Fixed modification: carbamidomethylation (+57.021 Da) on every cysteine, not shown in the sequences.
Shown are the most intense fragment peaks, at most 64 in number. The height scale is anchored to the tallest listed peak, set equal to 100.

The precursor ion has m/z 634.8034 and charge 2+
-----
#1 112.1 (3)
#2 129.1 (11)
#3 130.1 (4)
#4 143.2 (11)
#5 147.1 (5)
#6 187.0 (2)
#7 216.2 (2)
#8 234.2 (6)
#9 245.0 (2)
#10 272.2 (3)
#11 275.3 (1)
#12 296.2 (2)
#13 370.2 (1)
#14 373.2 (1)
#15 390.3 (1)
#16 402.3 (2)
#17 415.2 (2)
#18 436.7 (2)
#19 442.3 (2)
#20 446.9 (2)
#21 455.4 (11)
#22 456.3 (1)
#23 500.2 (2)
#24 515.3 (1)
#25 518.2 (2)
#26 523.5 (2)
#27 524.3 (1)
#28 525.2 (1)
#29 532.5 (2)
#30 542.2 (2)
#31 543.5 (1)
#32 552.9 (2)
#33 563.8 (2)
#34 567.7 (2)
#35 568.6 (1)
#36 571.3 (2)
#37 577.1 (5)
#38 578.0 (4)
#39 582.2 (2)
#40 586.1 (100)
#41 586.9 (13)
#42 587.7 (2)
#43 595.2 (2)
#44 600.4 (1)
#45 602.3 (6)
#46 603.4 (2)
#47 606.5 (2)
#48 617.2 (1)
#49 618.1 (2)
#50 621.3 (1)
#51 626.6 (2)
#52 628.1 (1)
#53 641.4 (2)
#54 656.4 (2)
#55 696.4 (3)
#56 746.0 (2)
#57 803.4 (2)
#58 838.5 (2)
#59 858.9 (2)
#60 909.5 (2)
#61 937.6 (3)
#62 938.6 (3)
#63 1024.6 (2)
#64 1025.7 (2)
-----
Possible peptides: {"QS(ph)AQRGLDVSK": "tentative, 55%", "QSAQRGLDVS(ph)K": "tentative, 45%"}
Same sequence; the site is what is uncertain.
Observed mass: 1267.592 Da
Peak assignments, taking the likeliest candidate:
129.1: y1-H2O
147.1: y1
234.2: y2
272.2: y5-H2O++
586.1: parent-H3PO4++
803.4: b7-H2O
838.5: b8-H3PO4
937.6: b9-H3PO4
1024.6: b10-H3PO4

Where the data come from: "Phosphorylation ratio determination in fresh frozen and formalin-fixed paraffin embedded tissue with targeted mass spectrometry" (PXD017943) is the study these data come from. Organism of origin: Homo sapiens. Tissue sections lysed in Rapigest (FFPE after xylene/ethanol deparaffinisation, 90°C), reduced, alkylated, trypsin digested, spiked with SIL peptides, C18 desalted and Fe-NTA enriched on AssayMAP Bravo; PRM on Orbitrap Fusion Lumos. Experimental condition: material: fresh frozen brain tissue; clinical group: normal brain. MS/MS acquired on Orbitrap Fusion Lumos. MS2 resolution: low (0.5 m/z tolerance).